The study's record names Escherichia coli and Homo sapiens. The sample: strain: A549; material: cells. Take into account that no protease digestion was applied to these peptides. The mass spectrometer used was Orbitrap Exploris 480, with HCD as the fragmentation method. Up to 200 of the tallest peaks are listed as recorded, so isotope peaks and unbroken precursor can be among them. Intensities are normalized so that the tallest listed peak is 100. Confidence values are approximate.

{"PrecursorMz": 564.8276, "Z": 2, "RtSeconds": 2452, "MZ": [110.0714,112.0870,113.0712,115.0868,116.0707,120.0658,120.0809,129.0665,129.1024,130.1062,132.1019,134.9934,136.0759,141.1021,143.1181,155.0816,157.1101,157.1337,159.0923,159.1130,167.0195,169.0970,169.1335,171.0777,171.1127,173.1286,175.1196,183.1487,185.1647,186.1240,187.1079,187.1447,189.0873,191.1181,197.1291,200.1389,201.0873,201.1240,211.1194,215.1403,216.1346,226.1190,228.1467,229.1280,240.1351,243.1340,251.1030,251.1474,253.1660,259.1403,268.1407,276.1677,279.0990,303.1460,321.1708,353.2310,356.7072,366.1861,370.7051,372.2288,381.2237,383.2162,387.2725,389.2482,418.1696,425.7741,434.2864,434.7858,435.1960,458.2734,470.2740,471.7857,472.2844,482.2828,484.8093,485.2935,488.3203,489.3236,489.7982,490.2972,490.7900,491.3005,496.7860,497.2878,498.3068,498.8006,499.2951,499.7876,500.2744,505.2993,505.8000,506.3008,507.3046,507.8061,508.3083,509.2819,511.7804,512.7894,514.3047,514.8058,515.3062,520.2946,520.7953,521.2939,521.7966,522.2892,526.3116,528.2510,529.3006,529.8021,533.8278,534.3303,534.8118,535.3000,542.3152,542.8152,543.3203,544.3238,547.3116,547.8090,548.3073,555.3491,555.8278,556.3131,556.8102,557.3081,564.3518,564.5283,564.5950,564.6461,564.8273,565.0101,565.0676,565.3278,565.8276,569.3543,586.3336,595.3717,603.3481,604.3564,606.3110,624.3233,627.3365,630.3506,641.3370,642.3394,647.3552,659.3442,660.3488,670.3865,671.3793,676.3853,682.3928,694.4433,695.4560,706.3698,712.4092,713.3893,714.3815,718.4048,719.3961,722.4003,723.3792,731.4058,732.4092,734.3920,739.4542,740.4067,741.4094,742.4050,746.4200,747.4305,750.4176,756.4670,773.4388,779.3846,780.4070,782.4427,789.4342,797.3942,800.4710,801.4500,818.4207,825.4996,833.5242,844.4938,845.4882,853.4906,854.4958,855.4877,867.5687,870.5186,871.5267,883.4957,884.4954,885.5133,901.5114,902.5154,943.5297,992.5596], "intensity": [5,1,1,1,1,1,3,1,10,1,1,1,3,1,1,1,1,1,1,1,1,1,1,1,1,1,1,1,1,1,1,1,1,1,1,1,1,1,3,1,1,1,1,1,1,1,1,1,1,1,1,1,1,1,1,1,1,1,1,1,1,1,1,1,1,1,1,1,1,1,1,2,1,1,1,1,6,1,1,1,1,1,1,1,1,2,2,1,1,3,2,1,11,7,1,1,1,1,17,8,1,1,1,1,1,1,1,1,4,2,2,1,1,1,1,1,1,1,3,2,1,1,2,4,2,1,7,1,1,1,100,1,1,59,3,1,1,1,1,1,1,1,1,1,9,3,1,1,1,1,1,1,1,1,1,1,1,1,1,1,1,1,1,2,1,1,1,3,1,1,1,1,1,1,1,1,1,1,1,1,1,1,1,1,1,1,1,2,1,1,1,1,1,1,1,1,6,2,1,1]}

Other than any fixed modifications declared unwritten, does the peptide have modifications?
No, there is none to report.

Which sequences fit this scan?
  ARGLQDVLRT: near certain, 99%

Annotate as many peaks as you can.
112.0870  R-NH3 immonium
120.0658  y1
211.1194  b2-NH3
228.1467  b2
259.1403  y2-NH3
268.1407  b3-NH3
276.1677  y2
321.1708  b6++
370.7051  b7++
372.2288  y3-NH3
381.2237  b4-NH3
389.2482  y3
488.3203  y4
489.3236  y4 isotope
496.7860  b9-NH3++
497.2878  b9-NH3++ isotope
505.2993  b9++
505.8000  b9++ isotope
506.3008  b9++ 2nd isotope
509.2819  b5-NH3
520.7953  y9-NH3++
521.2939  y9-NH3++ isotope
521.7966  y9-NH3++ 2nd isotope
526.3116  b5
555.8278  precursor-H2O++
556.3131  precursor-NH3++
556.8102  precursor-NH3++ isotope
557.3081  precursor-NH3++ 2nd isotope
564.8273  precursor++
565.3278  precursor++ isotope
565.8276  precursor++ 2nd isotope
603.3481  y5
604.3564  y5 isotope
641.3370  b6
642.3394  b6 isotope
712.4092  a7
713.3893  y6-H2O
714.3815  y6-NH3
722.4003  b7-H2O
723.3792  b7-NH3
731.4058  y6
732.4092  y6 isotope
740.4067  b7
741.4094  b7 isotope
825.4996  a8
844.4938  y7
853.4906  b8
854.4958  b8 isotope
883.4957  y8-H2O
884.4954  y8-H2O isotope
901.5114  y8
902.5154  y8 isotope
992.5596  b9-NH3

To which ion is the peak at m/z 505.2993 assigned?
Ion: b9++. m/z: 505.2993. Corresponds to the first 9 residues (ARGLQDVLR), charge 2+.